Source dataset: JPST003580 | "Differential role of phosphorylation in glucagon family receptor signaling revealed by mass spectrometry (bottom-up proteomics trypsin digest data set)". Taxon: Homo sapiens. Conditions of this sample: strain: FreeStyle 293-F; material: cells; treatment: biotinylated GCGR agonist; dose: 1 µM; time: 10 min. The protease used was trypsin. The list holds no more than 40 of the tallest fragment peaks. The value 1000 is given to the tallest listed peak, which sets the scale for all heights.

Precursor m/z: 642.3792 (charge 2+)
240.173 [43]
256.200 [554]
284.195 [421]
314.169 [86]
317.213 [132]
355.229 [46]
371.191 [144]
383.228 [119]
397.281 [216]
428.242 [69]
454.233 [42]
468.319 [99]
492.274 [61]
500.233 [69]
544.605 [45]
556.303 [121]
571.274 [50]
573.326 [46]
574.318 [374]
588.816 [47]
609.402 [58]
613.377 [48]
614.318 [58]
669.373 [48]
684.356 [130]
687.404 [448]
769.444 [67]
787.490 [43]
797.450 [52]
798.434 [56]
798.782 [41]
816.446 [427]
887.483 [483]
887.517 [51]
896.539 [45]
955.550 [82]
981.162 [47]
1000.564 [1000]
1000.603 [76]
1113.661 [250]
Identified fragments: y_5 687.404; y_6 +E 816.446; y_9 +ALL 1113.661; b_3 +[+57.0215]-IAL 355.229; b_4 +L 468.319; b_7 +EEA 797.450; y_6-H2O 798.434; a_7 769.444
Candidates, best first:
#1 [+57.0215]-IALLEEARRR, probability 85%
#2 something else, probability 15%
Modifications: carbamidomethylation on the N-terminus; Calculated mass: 1282.7470 Da; Precursor mass error: -2.4 ppm; Share of listed intensity explained: 23%; Backbone bonds with an ion: 5 of 9; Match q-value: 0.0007; Taxon: Homo sapiens; Measured neutral mass: 1282.744 Da; Stretches of unproven order: A2-L3, E6-A7